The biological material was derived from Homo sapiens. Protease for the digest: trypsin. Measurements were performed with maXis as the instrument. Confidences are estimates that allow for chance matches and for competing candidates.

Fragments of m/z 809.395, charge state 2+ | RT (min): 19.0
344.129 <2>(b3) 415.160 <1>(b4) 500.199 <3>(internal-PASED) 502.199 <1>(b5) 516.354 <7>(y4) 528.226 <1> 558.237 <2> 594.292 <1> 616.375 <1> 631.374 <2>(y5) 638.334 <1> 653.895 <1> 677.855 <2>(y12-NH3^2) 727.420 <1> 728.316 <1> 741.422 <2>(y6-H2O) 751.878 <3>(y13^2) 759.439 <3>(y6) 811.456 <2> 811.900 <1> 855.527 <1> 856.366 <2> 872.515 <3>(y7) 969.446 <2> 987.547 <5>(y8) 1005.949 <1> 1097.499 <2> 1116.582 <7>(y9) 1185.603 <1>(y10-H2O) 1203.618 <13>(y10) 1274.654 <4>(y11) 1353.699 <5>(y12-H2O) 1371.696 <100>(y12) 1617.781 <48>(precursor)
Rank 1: DMPASEDLQDLQKK
Probability correct: 0.99
Other possibilities: n/a
Mods: none
Chemical formula: C67H112N18O26S
Share of listed intensity explained: 91%
Protein's organism: Homo sapiens
Residues the ladder does not order: L11-K14